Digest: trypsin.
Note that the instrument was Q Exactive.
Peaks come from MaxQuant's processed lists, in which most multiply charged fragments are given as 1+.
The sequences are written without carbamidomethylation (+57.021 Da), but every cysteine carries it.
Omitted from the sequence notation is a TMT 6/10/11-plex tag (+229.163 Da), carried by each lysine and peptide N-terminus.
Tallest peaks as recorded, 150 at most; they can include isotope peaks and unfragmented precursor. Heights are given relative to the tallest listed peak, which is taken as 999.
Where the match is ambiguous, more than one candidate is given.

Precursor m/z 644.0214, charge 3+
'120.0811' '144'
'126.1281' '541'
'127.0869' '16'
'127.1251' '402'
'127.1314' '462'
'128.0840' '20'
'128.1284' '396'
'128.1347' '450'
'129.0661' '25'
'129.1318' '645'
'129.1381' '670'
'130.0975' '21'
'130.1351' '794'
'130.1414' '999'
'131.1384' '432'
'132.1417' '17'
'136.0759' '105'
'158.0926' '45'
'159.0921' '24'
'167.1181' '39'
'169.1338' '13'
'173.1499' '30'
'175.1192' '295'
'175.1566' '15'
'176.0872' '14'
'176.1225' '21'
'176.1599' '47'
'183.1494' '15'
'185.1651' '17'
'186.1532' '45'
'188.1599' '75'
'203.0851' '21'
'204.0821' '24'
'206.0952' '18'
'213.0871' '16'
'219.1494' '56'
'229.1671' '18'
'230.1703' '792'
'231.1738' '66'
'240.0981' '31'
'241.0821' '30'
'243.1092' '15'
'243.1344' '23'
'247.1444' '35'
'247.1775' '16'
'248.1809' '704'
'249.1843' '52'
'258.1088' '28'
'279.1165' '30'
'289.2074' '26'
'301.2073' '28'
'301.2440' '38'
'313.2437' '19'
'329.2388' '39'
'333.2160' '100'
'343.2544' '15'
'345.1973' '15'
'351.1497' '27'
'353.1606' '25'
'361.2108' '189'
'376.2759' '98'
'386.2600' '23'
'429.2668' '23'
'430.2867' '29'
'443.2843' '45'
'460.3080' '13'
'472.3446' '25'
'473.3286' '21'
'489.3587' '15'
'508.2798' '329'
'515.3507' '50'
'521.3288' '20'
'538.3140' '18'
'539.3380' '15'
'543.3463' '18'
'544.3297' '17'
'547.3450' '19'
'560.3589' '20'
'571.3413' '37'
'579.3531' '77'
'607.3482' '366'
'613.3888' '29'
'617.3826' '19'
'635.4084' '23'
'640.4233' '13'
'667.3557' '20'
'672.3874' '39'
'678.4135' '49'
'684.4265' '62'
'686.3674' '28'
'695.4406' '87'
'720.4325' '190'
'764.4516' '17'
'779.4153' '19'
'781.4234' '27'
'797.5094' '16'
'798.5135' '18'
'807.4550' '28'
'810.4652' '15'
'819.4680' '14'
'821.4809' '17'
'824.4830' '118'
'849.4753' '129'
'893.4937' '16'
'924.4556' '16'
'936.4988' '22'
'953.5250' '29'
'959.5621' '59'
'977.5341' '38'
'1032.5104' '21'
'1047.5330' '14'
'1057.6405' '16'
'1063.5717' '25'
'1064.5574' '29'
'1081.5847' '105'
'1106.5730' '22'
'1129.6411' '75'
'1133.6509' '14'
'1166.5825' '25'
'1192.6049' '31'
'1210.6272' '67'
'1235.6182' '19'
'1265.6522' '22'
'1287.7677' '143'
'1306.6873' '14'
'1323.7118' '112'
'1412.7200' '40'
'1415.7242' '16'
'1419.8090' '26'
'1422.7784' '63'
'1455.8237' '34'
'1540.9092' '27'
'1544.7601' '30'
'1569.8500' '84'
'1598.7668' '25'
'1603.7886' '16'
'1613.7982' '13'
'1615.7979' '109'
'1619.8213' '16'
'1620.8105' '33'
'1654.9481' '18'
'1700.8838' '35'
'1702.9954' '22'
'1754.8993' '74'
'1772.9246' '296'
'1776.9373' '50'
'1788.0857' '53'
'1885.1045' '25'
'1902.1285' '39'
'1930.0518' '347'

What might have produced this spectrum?
MFVLEQEEYKR (firm, 99%)

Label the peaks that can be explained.
reporter = 130.1414, reporter = 130.1351, intact tag = 230.1703, reporter = 129.1381, reporter = 129.1318, reporter = 126.1281, reporter = 127.1314, reporter = 128.1347, reporter = 131.1384, reporter = 127.1251, reporter = 128.1284, b3 = 607.3482, prec = 1930.0518, b2 = 508.2798, y1 = 175.1192, b4 = 720.4325, b1 = 361.2108, immonium F = 120.0811, b5 = 849.4753, y4 = 824.4830, y8 = 1323.7118, y6 = 1081.5847, immonium Y = 136.0759, a1 = 333.2160, y3 = 695.4406, y10 = 1569.8500, a3 = 579.3531, y7 = 1210.6272, intact tag M+1 = 231.1738, y9 = 1422.7784, y2-NH3 = 515.3507, y3-NH3 = 678.4135, y1-NH3 = 158.0926, b6 = 977.5341, y5 = 953.5250, y6-NH3 = 1064.5574, y4-NH3 = 807.4550, y6-H2O = 1063.5717, b7 = 1106.5730, y5-NH3 = 936.4988, y1 M+1 = 176.1225, internal EEYK = 779.4153, b8 = 1235.6182, a5 = 821.4809, reporter M+1 = 132.1417, y8-NH3 = 1306.6873

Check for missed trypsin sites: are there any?
Missed sites: 1, after K10.

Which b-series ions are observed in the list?
b1, b2, b3, b4, b5, b6, b7 and b8.

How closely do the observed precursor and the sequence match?
Error in ppm: -0.6 (calculated m/z 644.0218).